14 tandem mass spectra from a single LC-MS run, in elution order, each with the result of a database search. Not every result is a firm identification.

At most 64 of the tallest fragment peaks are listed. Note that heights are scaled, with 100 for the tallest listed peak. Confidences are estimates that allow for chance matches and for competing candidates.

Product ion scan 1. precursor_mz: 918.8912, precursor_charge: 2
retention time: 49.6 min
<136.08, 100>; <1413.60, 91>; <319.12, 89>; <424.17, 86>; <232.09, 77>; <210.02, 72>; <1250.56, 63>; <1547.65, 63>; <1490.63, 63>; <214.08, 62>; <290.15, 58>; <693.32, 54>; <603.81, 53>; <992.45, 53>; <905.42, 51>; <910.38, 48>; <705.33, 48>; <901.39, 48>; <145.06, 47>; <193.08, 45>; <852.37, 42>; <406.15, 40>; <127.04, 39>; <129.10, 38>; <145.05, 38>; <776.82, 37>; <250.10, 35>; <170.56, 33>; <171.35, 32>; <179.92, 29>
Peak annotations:
y(2) +SS 193.08
y(3) +G 250.10
y(5) +SS 424.17
y(18) 1490.63
y(19) +G 1547.65
b(3) +AAF 290.15
b(11) 905.42
b(12) +S 992.45
b(16) 1250.56
b(17) +Y 1413.60
y(3)-H2O 232.09
y(4)-H2O 319.12
y(5)-H2O 406.15
parent-NH3++ 910.38
internal GS 145.06
immonium Y 136.08
Candidates, best first:
1) AAFGGSGGRGSSSGGGYSSGSS (prob. 90%)
Modifications: none; Theoretical neutral mass: 1835.7670 Da; Precursor mass error: +0.4 ppm

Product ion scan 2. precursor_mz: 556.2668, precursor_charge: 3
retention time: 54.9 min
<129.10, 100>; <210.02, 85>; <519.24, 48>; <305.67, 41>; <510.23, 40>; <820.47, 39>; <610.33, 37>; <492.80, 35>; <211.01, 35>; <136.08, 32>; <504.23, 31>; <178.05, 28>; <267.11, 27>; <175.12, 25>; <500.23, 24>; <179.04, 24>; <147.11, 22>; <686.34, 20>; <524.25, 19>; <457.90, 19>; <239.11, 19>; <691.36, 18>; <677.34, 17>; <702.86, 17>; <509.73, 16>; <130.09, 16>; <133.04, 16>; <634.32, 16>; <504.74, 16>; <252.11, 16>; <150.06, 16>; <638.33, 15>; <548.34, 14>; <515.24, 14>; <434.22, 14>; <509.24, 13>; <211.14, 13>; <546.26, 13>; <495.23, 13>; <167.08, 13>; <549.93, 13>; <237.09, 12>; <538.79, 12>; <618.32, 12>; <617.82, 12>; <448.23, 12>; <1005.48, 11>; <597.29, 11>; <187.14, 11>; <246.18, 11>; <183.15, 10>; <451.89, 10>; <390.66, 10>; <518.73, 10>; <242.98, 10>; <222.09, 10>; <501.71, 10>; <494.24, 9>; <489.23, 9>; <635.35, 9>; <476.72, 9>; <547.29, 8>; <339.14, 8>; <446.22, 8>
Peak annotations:
y(1) +R 175.12
y(3) +C(+57.02)L 448.23
y(5) +SV 634.32
y(6) +G 691.36
y(9) +GQE 1005.48
y(11)++ +TK 617.82
y(12)++ +H 686.34
y(12)+++ 457.90
b(4)++ 267.11
y(9)-H2O++ 494.24
y(12)-H2O++ 677.34
parent-H2O+++ 549.93
immonium C(cam) 133.04
immonium Y 136.08
y(11)++ iso1 618.32
Candidates, best first:
1) MYHTKGQEGSVC(+57.02)LR isolated at M+1 (prob. 99%)
Modifications: carbamidomethylation on C12; Theoretical neutral mass: 1664.7763 Da

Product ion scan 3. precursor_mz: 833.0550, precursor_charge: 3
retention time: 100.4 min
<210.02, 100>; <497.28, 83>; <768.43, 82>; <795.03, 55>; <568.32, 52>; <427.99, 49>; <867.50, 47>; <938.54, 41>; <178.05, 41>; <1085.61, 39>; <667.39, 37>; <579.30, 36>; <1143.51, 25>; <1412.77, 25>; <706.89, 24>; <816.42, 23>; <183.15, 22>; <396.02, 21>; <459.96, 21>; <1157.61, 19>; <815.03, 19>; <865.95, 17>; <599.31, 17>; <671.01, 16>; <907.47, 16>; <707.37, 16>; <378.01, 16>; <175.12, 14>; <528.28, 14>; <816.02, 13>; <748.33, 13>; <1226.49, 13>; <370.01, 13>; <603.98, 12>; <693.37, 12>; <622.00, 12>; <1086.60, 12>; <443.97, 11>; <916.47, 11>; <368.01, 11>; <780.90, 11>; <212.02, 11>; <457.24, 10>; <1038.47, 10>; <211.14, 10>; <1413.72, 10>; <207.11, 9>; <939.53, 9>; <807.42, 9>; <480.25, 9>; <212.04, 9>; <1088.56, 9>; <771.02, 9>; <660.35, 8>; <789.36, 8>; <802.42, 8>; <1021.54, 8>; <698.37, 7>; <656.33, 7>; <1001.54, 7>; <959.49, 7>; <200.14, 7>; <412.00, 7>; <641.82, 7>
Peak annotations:
y(1) +R 175.12
y(5) 660.35
y(8)++ +GNK 480.25
y(10) +PT 1157.61
y(10)++ 579.30
y(18)++ 1038.47
b(2) +LP 211.14
a(2) 183.15
Candidates, best first:
1) LPPNTN(+0.98)DEVDEDPTGNKALWDR (prob. 40%)
2) LPPN(+0.98)TNDEVDEDPTGNKALWDR (prob. 20%)
3) LPPNTNDEVDEDPTGNKALWDR isolated at M+1 (prob. 15%)
4) something else (prob. 25%)

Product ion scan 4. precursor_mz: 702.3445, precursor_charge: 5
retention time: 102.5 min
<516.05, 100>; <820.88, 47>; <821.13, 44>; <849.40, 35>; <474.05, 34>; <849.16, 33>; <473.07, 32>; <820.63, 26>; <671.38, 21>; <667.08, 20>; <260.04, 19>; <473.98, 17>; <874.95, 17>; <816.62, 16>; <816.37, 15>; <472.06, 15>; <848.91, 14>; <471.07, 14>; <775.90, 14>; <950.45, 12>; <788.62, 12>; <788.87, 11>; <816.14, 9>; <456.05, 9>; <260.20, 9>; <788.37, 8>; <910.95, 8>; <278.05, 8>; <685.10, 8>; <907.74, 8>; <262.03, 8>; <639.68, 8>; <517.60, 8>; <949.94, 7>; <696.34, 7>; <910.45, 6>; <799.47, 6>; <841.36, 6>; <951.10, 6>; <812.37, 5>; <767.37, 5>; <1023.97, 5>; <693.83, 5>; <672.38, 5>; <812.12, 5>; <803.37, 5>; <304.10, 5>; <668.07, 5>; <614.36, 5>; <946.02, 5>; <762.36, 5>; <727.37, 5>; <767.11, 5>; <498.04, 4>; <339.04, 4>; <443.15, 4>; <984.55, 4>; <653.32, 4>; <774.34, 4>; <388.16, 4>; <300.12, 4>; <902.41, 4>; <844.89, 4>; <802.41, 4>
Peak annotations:
y(5) 614.36
y(6) +G 671.38
y(7) +K 799.47
y(9) +NA 984.55
y(15)++ 802.41
y(17)++ +SE 910.45
y(24)+++ 907.74
y(25)+++ +K 950.45
y(17)++ iso1 910.95
Candidates, best first:
1) ILESTLKSLDEC(+57.02)C(+57.02)HSESSTAC(+57.02)LNAKGPQLTR isolated at M+2 (prob. 90%)
Modifications: carbamidomethylation on C12, carbamidomethylation on C13 and carbamidomethylation on C21; Theoretical neutral mass: 3504.6647 Da

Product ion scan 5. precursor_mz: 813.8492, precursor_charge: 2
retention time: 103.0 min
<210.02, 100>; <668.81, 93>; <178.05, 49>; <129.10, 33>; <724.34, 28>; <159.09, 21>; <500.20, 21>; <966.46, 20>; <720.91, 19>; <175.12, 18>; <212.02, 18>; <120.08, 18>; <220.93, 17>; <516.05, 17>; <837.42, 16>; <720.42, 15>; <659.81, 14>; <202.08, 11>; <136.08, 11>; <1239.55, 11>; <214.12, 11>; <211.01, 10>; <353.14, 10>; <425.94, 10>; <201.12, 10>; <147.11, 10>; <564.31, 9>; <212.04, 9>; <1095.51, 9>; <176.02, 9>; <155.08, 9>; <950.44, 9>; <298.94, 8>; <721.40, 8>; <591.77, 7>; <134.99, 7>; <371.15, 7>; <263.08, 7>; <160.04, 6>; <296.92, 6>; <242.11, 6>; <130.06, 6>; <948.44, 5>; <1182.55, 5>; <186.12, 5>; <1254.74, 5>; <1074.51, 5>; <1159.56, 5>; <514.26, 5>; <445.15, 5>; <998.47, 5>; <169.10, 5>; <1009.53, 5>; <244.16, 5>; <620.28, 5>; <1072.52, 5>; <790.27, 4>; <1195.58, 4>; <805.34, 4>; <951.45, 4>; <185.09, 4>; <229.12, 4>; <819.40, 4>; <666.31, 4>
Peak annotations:
y(1) +R 175.12
y(5) 564.31
y(6) +C(+57.02) 724.34
y(7) +I 837.42
y(8) +E 966.46
y(9) +E 1095.51
y(10) +S 1182.55
y(10)++ 591.77
y(11) +G 1239.55
y(11)++ 620.28
y(12)++ +P 668.81
b(4) 445.15
b(7) +SEE 790.27
y(7)-H2O 819.40
y(8)-H2O 948.44
y(12)-H2O++ 659.81
a(2) 263.08
parent-NH3++ 805.34
internal PGS 242.11
internal PGSE 371.15
internal PGSEE 500.20
immonium F 120.08
Candidates, best first:
1) C(+39.99)FPGSEEIC(+57.02)SSSKR (prob. 75%)
2) something else (prob. 25%)

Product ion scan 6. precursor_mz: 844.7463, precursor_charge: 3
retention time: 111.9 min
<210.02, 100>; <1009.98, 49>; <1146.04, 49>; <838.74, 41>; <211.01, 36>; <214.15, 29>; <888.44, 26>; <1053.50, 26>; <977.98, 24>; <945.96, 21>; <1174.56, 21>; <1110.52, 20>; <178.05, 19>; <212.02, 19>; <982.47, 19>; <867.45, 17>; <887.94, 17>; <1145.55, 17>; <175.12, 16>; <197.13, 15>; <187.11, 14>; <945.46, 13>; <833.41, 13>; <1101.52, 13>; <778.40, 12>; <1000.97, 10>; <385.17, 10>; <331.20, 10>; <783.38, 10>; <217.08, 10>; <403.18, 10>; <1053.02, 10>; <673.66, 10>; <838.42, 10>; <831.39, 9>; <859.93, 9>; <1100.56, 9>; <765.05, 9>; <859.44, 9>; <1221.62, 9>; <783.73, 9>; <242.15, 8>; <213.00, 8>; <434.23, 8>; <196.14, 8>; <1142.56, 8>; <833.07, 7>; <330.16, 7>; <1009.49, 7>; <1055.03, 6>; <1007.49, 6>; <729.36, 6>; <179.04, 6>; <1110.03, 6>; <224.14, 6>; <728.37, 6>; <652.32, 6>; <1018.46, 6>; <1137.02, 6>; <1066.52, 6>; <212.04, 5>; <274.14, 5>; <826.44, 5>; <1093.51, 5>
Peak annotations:
y(1) +R 175.12
y(6) 826.44
y(11)++ 728.37
y(13)++ +YV 859.44
y(14)++ +G 887.94
y(15)++ +D 945.46
y(16)++ +Q 1009.49
y(17)++ +S 1053.02
y(18)++ +N 1110.03
y(19)++ +A 1145.55
b(2) +QI 242.15
b(19)++ 1110.52
y(16)-NH3++ 1000.97
y(19)-NH3++ 1137.02
b(2)-H2O 224.14
b(19)-H2O++ 1101.52
a(2) 214.15
parent-H2O+++ 838.42
parent-NH3+++ 838.74
y(14)++ iso1 888.44
y(15)++ iso1 945.96
y(16)++ iso1 1009.98
y(19)++ iso1 1146.04
Candidates, best first:
1) QIANSQDGYVWQVTDMNRLHR isolated at M+1 (prob. 85%)
2) QIANSQ(+0.98)DGYVWQVTDMNRLHR (prob. 5%)
A deamidated peptide is hard to tell from a heavier isotope of the unmodified one.
Modifications: none; Theoretical neutral mass: 2530.2135 Da

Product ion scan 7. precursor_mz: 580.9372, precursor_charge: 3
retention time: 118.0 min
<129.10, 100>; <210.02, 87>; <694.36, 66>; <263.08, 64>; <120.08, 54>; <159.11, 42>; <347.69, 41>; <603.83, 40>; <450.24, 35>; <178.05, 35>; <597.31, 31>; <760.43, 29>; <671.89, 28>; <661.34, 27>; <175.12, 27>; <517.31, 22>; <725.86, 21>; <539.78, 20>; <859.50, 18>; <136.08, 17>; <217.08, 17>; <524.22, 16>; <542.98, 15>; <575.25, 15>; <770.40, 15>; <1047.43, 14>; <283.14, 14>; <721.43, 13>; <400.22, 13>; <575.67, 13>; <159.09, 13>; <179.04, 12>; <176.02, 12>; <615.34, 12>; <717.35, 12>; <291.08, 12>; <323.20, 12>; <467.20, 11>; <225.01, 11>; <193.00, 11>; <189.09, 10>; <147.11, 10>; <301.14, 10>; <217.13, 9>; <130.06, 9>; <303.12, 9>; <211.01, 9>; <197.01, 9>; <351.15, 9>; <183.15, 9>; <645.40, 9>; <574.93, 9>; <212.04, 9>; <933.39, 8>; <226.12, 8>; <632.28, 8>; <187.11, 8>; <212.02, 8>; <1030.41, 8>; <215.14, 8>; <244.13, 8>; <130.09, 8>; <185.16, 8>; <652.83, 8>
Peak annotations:
y(1) +R 175.12
y(3) +QF 450.24
y(4) +F 597.31
y(5) +P 694.36
y(5)++ 347.69
y(8)++ +RNN 539.78
y(9)++ +K 603.83
y(10)++ +D 661.34
y(11)++ +E 725.86
b(2) +C(+39.99)F 291.08
b(7) 933.39
b(7)++ 467.20
b(8) +N 1047.43
b(8)++ 524.22
y(10)-NH3++ 652.83
y(11)-NH3++ 717.35
b(8)-NH3 1030.41
a(2) 263.08
parent-H2O+++ 574.93
internal DK 244.13
immonium F 120.08
Candidates, best first:
1) C(+39.99)FEDKRNNPFQFR (prob. 75%)
2) something else (prob. 25%)

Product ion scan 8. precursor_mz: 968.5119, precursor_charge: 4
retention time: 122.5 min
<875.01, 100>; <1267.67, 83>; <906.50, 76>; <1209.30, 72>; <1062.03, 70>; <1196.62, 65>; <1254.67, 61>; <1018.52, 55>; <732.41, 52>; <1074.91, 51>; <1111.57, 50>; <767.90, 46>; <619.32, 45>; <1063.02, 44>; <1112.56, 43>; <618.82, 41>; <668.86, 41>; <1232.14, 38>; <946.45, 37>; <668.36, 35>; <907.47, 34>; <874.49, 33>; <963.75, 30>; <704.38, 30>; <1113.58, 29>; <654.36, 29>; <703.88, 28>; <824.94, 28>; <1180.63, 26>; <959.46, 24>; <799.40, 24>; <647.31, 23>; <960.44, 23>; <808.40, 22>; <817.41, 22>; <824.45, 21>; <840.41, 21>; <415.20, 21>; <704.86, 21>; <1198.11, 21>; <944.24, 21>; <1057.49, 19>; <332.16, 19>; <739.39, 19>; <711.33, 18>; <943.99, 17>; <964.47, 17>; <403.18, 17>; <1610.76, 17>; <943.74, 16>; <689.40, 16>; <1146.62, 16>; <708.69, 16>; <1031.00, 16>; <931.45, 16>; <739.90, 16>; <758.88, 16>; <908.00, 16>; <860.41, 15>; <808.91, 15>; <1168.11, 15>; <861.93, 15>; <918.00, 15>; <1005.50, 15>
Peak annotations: no ion series assigned
Candidates, best first: no reliable match

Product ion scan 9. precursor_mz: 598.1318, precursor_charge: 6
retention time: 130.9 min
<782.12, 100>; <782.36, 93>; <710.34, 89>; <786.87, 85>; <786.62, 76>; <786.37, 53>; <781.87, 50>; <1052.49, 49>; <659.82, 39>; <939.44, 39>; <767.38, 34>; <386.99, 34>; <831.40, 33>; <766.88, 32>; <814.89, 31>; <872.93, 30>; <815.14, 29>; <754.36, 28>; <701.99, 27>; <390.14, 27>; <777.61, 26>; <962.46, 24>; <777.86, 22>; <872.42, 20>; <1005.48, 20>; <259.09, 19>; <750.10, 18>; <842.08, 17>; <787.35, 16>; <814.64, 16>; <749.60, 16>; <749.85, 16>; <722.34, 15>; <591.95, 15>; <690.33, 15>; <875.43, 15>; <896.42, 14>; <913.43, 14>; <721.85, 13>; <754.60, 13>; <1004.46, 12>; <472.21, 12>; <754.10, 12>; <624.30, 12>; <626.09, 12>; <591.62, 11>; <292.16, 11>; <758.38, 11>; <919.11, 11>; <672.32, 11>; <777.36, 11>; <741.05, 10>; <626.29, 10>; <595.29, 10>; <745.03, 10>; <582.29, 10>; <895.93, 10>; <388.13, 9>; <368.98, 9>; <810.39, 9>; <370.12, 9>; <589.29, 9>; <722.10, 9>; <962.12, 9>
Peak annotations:
y(3) +C(+57.02)HR 472.21
y(9)++ 624.30
y(10)++ +A 659.82
y(11)++ +T 710.34
y(12)++ +L 766.88
y(13)++ +E 831.40
y(14)++ +E 895.93
y(15)++ +S 939.44
y(17)++ +PE 1052.49
y(17)+++ 701.99
y(21)+++ 875.43
y(22)+++ +M 919.11
y(23)+++ +E 962.12
internal EEE-H2O 370.12
internal EEE 388.13
y(12)++ iso1 767.38
y(14)++ iso1 896.42
y(23)+++ iso1 962.46
Candidates, best first:
1) LITLEEEMTKYKPESEELTAERITEFC(+57.02)HR isolated at M+1 (prob. 90%)
Modifications: carbamidomethylation on C27; Theoretical neutral mass: 3581.7382 Da

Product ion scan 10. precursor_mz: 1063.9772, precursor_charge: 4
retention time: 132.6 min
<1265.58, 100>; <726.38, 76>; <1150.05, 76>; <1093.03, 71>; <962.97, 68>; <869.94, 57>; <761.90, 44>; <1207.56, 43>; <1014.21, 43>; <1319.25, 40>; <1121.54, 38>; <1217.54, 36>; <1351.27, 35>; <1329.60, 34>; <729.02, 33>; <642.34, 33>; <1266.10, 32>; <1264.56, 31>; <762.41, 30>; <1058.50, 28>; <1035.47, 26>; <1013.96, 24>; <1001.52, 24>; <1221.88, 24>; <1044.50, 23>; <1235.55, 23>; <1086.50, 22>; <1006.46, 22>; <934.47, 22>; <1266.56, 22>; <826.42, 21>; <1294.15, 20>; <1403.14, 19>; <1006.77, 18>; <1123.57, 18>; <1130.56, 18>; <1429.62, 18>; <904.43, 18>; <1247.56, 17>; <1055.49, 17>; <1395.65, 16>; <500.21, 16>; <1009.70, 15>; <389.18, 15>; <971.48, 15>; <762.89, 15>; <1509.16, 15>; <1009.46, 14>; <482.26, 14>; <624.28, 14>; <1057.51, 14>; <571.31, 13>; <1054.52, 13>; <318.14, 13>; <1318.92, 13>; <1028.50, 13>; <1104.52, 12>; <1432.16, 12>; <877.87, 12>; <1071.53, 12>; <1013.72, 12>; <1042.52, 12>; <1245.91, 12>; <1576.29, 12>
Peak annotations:
y(11)++ 642.34
y(13)++ +PA 726.38
y(14)++ +A 761.90
y(15)++ +E 826.42
y(16)++ +S 869.94
y(17)++ +E 934.47
y(18)++ +G 962.97
y(19)++ +Y 1044.50
y(20)++ +P 1093.03
y(20)+++ 729.02
y(21)++ +G 1121.54
y(22)++ +G 1150.05
y(23)++ +D 1207.56
y(25)++ +ED 1329.60
y(26)++ +F 1403.14
y(28)++ +PD 1509.16
y(28)+++ 1006.46
y(33)+++ 1221.88
y(35)+++ +GA 1264.56
y(36)+++ +Y 1318.92
y(37)+++ +P 1351.27
b(10) 1104.52
b(11) +M 1235.55
b(5)-H2O 500.21
b(9)-H2O 971.48
b(10)-H2O 1086.50
b(11)-H2O 1217.54
b(13)-H2O 1429.62
internal PYG 318.14
internal APYG 389.18
y(36)+++ iso1 1319.25
Candidates, best first:
1) EAPYGAPRFDMPDFEDDGGPYGESEAPAPPGPGTRWPYR isolated at M+1 (prob. 99%)
Modifications: none; Theoretical neutral mass: 4250.8705 Da

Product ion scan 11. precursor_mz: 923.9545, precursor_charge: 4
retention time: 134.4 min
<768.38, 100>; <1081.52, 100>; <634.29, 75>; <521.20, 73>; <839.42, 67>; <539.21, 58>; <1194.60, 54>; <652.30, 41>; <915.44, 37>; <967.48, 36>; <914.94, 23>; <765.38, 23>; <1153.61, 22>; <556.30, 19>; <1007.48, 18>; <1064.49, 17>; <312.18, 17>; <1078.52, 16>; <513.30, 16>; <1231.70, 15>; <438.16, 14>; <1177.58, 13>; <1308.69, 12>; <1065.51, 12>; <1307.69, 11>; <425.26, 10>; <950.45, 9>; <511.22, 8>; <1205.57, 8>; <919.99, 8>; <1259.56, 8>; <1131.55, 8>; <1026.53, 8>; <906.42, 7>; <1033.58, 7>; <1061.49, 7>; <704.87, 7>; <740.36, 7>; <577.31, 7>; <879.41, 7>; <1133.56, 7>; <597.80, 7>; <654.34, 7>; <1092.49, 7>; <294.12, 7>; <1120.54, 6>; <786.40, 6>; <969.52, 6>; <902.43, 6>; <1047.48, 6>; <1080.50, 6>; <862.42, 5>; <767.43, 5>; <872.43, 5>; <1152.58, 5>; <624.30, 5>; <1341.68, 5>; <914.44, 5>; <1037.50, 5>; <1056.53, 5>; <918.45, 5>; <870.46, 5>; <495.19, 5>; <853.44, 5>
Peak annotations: no ion series assigned
Candidates, best first: unidentified

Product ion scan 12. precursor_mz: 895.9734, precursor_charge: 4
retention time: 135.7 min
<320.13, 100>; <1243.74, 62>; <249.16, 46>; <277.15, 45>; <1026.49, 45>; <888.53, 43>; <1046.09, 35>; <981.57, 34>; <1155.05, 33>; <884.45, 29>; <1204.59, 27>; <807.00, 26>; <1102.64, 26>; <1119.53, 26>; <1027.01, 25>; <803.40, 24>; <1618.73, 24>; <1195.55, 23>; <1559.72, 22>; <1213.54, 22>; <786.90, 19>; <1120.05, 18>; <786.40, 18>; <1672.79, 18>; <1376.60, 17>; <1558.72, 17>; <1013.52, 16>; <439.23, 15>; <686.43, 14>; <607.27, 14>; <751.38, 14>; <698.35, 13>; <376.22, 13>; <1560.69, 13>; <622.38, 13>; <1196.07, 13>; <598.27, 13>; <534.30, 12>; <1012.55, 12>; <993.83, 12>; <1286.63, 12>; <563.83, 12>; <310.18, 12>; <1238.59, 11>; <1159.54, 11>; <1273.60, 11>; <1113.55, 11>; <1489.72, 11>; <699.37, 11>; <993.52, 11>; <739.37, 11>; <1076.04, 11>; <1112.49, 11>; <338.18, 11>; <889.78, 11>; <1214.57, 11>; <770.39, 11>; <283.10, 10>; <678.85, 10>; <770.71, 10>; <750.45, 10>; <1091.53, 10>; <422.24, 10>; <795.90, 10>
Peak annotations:
y(2) +YK 310.18
y(11) 1243.74
y(11)++ 622.38
y(12)++ +K 686.43
y(13)++ +Q 750.45
y(14)++ +L 807.00
y(15)++ +Y 888.53
y(16)++ +W 981.57
y(17)++ +E 1046.09
y(18)++ +L 1102.64
y(25)+++ 993.52
b(7) 739.37
b(11) 1112.49
b(12) +T 1213.54
b(12)++ 607.27
b(13) +Y 1376.60
b(14) +L 1489.72
b(15) +E 1618.73
b(12)-H2O 1195.55
b(12)-H2O++ 598.27
Candidates, best first:
1) SSQSIVHSN(+0.98)GNTYLEWYLQKPGQSPKLLIYK isolated at M+1 (prob. 75%)
2) SSQSIVHSNGN(+0.98)TYLEWYLQKPGQSPKLLIYK isolated at M+1 (prob. 15%)

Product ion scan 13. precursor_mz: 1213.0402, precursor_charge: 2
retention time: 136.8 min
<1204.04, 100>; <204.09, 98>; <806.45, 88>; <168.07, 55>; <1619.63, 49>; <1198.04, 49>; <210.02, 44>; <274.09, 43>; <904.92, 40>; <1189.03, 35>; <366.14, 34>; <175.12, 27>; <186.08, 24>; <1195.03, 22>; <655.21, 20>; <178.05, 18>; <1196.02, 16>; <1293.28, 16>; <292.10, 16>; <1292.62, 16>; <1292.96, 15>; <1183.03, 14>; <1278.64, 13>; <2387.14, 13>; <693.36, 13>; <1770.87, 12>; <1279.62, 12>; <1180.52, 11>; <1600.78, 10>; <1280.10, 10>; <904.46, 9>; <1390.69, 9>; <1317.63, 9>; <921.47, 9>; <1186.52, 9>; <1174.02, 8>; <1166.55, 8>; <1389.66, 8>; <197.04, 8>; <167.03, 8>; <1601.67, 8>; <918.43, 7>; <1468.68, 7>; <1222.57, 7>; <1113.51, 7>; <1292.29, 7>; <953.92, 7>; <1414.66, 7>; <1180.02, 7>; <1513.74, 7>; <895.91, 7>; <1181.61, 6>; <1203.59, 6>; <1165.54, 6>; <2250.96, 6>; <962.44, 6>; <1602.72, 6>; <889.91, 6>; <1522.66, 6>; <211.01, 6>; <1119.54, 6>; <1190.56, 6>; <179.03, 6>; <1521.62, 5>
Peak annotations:
y(1) +R 175.12
y(6) 693.36
y(7) +L 806.45
y(8) +D 921.47
y(10) +LF 1181.61
y(13) +SMN 1513.74
y(14) +S 1600.78
y(16) +AV 1770.87
y(17)++ +D(+37.95) 962.44
b(6) 655.21
b(15) 1619.63
b(21) 2250.96
y(8)-NH3 904.46
y(11)-NH3 1278.64
y(17)-NH3++ 953.92
parent-H2O++ 1204.04
Candidates, best first:
1) AQSSQDAVSSMNLFDLGGQYLR, carrying a calcium ion in place of two protons (+37.947 Da) at an undetermined site (prob. 40%)
2) something else (prob. 60%)

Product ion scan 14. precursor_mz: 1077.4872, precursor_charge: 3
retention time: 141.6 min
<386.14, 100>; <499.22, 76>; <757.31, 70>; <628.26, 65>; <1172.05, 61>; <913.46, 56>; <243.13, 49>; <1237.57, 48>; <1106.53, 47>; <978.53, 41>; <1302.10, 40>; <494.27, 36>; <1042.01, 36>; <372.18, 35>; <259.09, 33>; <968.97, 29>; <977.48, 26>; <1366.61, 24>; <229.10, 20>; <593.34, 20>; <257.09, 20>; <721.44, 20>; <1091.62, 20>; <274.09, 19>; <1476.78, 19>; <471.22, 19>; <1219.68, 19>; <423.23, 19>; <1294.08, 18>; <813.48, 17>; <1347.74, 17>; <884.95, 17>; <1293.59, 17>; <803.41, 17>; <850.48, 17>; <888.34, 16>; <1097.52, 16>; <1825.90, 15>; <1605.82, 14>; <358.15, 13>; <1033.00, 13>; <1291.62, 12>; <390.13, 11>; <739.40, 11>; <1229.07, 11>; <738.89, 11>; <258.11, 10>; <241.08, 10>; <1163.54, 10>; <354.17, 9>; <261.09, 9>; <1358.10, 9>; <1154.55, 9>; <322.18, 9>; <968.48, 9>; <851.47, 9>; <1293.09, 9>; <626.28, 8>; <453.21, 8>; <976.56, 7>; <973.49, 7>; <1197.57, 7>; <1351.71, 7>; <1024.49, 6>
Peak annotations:
y(2) +FR 322.18
y(3) +T 423.23
y(4) +A 494.27
y(5) +V 593.34
y(6) +K 721.44
y(7) +E 850.48
y(8) +Q 978.53
y(9) +I 1091.62
y(10) +Q 1219.68
y(11) +Q 1347.74
y(12) +E 1476.78
y(12)++ 738.89
y(13) +E 1605.82
y(13)++ 803.41
y(14)++ +Y 884.95
y(15) +G 1825.90
y(15)++ 913.46
y(16)++ +Q 977.48
y(17)++ +E 1042.01
y(18)++ +E 1106.53
y(19)++ +M 1172.05
y(20)++ +M 1237.57
y(21)++ +E 1302.10
y(22)++ +E 1366.61
b(2) +C(+39.99)L 257.09
b(3) +E 386.14
b(4) +L 499.22
b(5) +E 628.26
b(6) +E 757.31
b(7) +M 888.34
y(16)-H2O++ 968.48
y(16)-NH3++ 968.97
y(17)-H2O++ 1033.00
y(18)-H2O++ 1097.52
y(19)-NH3++ 1163.54
y(20)-NH3++ 1229.07
y(21)-H2O++ 1293.09
y(21)-NH3++ 1293.59
y(22)-NH3++ 1358.10
a(2) 229.10
a(3) 358.15
a(4) 471.22
internal EE-H2O 241.08
internal LE 243.13
internal EQ 258.11
internal EE 259.09
internal EM 261.09
internal ELE-H2O 354.17
internal ELE 372.18
internal EEM 390.13
y(12)++ iso1 739.40
Candidates, best first:
1) C(+39.99)LELEEMMEEQGYEEQQIQEKVATFR (prob. 75%)
2) something else (prob. 25%)

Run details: Organisms in this study: Homo sapiens and Mus musculus. Protease used: trypsin. Which instrument? Q Exactive.